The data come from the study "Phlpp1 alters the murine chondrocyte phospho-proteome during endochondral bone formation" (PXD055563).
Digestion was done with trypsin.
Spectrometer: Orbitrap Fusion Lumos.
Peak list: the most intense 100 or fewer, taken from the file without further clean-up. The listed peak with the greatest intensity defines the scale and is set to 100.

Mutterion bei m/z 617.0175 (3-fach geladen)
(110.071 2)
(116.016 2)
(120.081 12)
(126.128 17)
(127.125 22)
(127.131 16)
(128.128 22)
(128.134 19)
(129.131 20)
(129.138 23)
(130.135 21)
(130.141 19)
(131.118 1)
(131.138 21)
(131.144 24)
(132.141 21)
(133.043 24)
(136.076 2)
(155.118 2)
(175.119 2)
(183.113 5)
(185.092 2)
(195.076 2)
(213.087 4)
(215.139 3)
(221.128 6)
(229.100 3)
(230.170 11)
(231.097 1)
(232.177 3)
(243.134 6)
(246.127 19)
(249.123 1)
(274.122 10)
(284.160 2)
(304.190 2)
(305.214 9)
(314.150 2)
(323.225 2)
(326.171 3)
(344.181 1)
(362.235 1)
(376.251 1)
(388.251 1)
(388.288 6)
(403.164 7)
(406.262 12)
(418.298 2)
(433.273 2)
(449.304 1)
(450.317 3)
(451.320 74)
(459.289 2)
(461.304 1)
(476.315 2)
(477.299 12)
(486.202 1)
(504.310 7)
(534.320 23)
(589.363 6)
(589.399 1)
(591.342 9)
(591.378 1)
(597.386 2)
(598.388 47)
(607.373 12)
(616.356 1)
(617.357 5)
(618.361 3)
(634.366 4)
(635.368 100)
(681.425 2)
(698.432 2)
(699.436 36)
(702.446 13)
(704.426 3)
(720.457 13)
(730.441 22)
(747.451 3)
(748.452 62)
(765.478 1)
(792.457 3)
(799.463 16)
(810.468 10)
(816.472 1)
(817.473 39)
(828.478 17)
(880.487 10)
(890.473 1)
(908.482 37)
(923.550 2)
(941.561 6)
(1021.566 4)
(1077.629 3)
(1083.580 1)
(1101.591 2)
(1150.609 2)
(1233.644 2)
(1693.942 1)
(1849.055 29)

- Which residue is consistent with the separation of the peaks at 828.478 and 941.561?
  Spacing 113.083 -> leucine or isoleucine (L/I), residue mass 113.084.

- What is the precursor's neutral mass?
  Result 1848.031 Da; calc: (m/z − 1.00728) × 3.

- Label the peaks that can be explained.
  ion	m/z
immonium F	120.08
tag reporter	126.13
tag reporter	127.13
tag reporter	127.13
tag reporter	128.13
tag reporter	128.13
tag reporter	129.13
tag reporter	129.14
tag reporter	130.14
tag reporter	130.14
tag reporter	131.14
tag reporter	131.14
tag reporter	132.14
immonium C(cam)	133.04
internal ET-H2O	213.09
internal TI	215.14
internal TF-CO	221.13
internal ET	231.10
internal LE	243.13
internal IC[Carbamidomethyl]-CO	246.13
internal TF	249.12
internal IC[Carbamidomethyl]	274.12
tag ion	305.21
internal LET-H2O	326.17
internal LET	344.18
internal C[Carbamidomethyl]LE	403.16
b1	406.26
a2	449.30
y1	451.32
b2-H2O	459.29
b2	477.30
b3	534.32
y2	598.39
a4	607.37
b4	635.37
y3-H2O	681.43
y3	699.44
a5	720.46
b5-H2O	730.44
b5	748.45
y4-H2O	810.47
y4	828.48
a6	880.49
b6-H2O	890.47
b6	908.48
y5-H2O	923.55
y5	941.56
b7	1021.57
y6-H2O	1083.58
y6	1101.59
b8	1150.61
b9-H2O	1233.64

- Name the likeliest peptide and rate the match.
  * [TMTpro]-TAGTIC[Carbamidomethyl]LETFK[TMTpro]: almost certain

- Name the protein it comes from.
  Eukaryotic peptide chain release factor GTP-binding subunit ERF3B (Gspt2, Q149F3), residues 592 to 602 (other genes whose proteins hold it: 1).

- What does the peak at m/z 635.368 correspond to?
  The peak at m/z 635.368 is assigned to b4, which represents the first 4 residues (TAGT), charge 1+.